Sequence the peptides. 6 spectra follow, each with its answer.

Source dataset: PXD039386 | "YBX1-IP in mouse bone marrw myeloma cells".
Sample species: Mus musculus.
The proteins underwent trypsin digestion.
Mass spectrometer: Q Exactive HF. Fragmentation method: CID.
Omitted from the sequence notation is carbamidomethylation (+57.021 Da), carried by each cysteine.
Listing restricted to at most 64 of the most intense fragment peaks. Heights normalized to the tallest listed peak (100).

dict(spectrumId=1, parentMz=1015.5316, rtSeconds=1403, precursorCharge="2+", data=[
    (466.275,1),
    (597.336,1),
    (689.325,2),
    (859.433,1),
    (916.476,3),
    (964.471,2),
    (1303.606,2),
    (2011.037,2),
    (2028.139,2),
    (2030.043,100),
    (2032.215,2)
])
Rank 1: AQLSTILEEEKVQQEER, 90%
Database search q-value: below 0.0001
Peak assignments:
597.336 → b6-NH3+
689.325 → y5+
859.433 → y14++
916.476 → y7+
1303.606 → y10+
2030.043 → precursor+

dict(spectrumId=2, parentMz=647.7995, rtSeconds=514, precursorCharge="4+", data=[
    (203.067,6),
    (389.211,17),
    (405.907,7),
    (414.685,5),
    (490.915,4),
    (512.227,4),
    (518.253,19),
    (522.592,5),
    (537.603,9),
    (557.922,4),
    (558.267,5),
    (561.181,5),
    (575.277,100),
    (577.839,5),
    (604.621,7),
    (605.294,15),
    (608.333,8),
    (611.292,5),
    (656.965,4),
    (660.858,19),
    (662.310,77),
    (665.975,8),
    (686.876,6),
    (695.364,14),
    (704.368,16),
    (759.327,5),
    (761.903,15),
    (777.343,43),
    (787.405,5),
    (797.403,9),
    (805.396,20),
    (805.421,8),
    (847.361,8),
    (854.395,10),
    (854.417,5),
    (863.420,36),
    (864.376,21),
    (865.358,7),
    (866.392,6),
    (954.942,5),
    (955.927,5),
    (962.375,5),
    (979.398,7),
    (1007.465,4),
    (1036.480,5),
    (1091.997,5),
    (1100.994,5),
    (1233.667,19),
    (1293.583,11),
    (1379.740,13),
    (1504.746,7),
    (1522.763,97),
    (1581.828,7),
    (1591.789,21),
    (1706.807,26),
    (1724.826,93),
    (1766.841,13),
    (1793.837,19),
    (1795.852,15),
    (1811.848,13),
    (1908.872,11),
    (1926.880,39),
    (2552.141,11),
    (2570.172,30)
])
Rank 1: RPKPERPPSTSSSDSDSDSGEVDR, 90%
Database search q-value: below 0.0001
Peak assignments:
203.067 → internal-SD
389.211 → y3+
518.253 → y4+
575.277 → y5+
604.621 → b17+++
608.333 → b11-H2O++
660.858 → b12++
662.310 → y6+
695.364 → b13-H2O++
704.368 → b13++
759.327 → y7-H2O+
777.343 → y7+
805.396 → b15++
854.395 → b16-NH3++
864.376 → y8+
954.942 → b18-H2O++
962.375 → y9-NH3+
979.398 → y9+
1007.465 → b19++
1091.997 → b21-NH3++
1233.667 → b11+
1504.746 → b14-H2O+
1522.763 → b14+
1591.789 → b15-H2O+
1706.807 → b16-H2O+
1724.826 → b16+
1793.837 → b17-H2O+
1811.848 → b17+
1908.872 → b18-H2O+
1926.880 → b18+

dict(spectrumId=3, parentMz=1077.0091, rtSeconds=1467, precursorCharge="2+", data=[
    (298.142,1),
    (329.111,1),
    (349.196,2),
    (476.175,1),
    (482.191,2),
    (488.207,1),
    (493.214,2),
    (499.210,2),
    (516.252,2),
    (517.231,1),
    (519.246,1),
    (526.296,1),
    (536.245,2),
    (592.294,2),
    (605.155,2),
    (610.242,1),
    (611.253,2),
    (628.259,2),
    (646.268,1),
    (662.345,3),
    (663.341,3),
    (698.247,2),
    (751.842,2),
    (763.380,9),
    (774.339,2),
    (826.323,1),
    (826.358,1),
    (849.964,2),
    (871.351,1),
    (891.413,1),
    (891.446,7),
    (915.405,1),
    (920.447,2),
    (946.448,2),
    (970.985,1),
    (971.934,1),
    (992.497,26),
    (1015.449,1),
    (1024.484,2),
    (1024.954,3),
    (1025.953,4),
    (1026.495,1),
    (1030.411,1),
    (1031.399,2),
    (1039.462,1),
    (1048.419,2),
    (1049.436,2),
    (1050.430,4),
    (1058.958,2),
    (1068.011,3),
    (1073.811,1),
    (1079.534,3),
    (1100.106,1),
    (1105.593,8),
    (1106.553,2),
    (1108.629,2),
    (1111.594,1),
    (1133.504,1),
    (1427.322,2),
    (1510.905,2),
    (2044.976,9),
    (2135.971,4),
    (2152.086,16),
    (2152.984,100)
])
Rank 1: ESVNSEECIITGATAEESVK, 90%
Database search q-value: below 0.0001
Peak assignments:
298.142 → b3-H2O+
499.210 → b5-H2O+
516.252 → internal-ECII
517.231 → b5+
628.259 → b6-H2O+
646.268 → b6+
662.345 → y6+
763.380 → y7+
891.446 → y9+
992.497 → y10+
1030.411 → b9-H2O+
1031.399 → b9-NH3+
1048.419 → b9+
1068.011 → precursor-H2O++
1105.593 → y11+

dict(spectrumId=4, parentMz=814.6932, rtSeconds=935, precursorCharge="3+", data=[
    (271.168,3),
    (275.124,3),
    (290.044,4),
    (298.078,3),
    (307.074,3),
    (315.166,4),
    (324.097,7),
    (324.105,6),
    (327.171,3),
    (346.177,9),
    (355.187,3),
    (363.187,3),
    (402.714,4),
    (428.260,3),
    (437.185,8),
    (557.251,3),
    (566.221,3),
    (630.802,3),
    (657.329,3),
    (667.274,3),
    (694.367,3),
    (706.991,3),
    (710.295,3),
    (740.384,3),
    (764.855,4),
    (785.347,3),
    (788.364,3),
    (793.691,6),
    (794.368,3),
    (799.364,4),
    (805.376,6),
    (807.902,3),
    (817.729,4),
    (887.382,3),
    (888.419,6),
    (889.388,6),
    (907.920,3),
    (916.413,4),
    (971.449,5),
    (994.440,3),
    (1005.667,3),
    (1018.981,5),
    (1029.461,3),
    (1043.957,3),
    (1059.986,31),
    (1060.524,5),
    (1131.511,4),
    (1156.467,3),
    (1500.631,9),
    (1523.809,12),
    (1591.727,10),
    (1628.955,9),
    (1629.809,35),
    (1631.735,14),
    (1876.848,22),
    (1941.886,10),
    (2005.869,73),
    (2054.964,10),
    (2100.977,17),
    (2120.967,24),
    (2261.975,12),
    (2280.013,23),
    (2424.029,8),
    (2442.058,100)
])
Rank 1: YCIETSGIHSSGSM[+15.9949]DTHSLESK, 90%
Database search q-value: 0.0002
Peak assignments:
324.105 → b2+
363.187 → y3+
437.185 → b3+
566.221 → b4+
667.274 → b5+
706.991 → y20+++
994.440 → y19-H2O++
1059.986 → y20++
1500.631 → y14-H2O+
1631.735 → y15+
1876.848 → y18+
1941.886 → y19-CH4SO+
2005.869 → y19+
2054.964 → y20-CH4SO+
2100.977 → y20-H2O+
2261.975 → y21-NH3+
2442.058 → precursor+

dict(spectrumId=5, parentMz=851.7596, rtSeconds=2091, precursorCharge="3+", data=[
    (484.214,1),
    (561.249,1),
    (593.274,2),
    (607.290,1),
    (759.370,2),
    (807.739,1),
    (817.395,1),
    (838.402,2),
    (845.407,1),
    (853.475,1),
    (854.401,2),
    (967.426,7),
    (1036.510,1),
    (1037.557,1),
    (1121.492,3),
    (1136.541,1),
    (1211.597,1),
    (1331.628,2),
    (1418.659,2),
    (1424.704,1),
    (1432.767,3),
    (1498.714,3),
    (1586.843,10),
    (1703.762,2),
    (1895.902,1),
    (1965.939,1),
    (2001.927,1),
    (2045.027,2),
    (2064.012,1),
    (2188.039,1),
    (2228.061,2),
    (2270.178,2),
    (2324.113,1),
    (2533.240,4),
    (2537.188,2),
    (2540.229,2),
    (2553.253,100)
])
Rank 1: RAETHENEPGPLSVGDELLSQFK, 90%
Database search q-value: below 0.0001
Peak assignments:
484.214 → b8++
561.249 → b10++
759.370 → b14++
845.407 → b16++
967.426 → b8+
1121.492 → b10+
1331.628 → b12+
1418.659 → b13+
1432.767 → y13+
1586.843 → y15+
2045.027 → b19+
2553.253 → precursor+

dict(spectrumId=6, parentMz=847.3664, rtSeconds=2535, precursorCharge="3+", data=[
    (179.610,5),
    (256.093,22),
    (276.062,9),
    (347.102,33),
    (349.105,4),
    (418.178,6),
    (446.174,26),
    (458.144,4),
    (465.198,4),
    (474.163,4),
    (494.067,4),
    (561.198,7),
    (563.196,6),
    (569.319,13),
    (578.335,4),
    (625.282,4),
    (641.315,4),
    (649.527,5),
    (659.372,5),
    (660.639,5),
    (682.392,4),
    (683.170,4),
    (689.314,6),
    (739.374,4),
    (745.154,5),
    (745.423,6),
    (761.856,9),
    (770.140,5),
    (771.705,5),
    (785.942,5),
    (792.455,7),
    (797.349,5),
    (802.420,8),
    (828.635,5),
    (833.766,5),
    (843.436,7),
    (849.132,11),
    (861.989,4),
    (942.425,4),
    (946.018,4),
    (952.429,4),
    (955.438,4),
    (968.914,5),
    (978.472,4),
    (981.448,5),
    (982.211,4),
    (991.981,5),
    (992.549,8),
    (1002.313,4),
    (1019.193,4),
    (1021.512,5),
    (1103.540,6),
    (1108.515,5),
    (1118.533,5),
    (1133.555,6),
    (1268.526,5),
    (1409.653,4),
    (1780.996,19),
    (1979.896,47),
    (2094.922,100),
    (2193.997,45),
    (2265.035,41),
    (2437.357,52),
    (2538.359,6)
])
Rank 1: DCAVDPTCVLCMECFLGSIHR, 90%
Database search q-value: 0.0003
Peak assignments:
276.062 → b2+
347.102 → b3+
418.178 → a4+
446.174 → b4+
474.163 → internal-DPTC
561.198 → b5+
569.319 → y5+
682.392 → y6+
761.856 → y12++
981.448 → y16-H2O++
1118.533 → y9+
1979.896 → y16+
2094.922 → y17+
2193.997 → y18+
2265.035 → y19+